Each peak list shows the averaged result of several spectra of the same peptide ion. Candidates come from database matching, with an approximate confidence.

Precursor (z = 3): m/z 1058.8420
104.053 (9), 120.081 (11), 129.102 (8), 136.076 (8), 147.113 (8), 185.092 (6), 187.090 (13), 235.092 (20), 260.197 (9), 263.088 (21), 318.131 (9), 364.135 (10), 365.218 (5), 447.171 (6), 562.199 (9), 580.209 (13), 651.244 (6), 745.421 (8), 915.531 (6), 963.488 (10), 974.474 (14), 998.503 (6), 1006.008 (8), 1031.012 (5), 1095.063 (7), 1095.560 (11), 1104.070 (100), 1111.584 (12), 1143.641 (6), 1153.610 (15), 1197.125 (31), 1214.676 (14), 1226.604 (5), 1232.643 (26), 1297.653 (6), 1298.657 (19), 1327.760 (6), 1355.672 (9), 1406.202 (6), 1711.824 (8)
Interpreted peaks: y1 147.113; y2 260.197; y8 998.503; y9 1111.584; y10 1226.604; y11 1297.653; y15 1711.824; y18^2+ 1006.008; y20^2+ 1104.070; y21^2+ 1153.610; y22^2+ 1197.125; y23^2+ 1232.643; y25^2+ 1355.672; y26^2+ 1406.202; b2 263.088; b3 364.135; b5 580.209; y1-H2O 129.102; y20-H2O^2+ 1095.063; y20-NH3^2+ 1095.560; b4-H2O 447.171; b5-H2O 562.199; a2 235.092; internal TTD 318.131; imm(M) 104.053
Best match: MMTTDMASVPVSVIGEEVADLSHRENDIK
Certainty: very high, 99%
Share of listed intensity explained: 73%
Species: Escherichia coli
Order not fixed by the main ion series: P10-V11, S12-I14, G15-V18, S22-D27

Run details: The sample under study is from Escherichia coli. Fragment ions were generated by HCD.